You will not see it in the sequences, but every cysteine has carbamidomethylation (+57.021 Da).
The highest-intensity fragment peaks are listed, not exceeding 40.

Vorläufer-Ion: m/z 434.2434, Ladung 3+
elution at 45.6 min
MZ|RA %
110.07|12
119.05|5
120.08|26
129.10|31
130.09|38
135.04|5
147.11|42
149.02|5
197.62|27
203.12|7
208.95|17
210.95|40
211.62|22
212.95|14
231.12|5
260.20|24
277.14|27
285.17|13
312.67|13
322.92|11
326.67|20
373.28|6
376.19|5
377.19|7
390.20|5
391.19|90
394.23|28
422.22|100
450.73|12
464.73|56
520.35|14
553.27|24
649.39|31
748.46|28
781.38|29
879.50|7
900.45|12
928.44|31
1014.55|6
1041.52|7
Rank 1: RQHMVEFLLK (prob. 99%)
PTMs: none
Formula: C59H97N17O14S
Calculated mass: 1299.7122 Da
Error: -2.9 ppm
Matched intensity: 82%
Cleavages seen: 8 of 9
Observed mass: 1299.708 Da
Interpreted peaks:
422.22 → b3
391.19 → b6(2+)
464.73 → b7(2+)
147.11 → y1
130.09 → y1-17
129.10 → y1-18
928.44 → b7
649.39 → y5
781.38 → b6
748.46 → y6
394.23 → a3
277.14 → b4(2+)
120.08 → imm(F)
260.20 → y2
553.27 → b4
211.62 → b3(2+)
326.67 → b5(2+)
520.35 → y4
285.17 → b2
110.07 → imm(H)
900.45 → a7
879.50 → y7
203.12 → internal-MV-28
1041.52 → b8
373.28 → y3
376.19 → internal-VEF
390.20 → internal-EFL
231.12 → internal-MV

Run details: The analysed material came from Homo sapiens. Digested with trypsin. Fragmentation technique: HCD.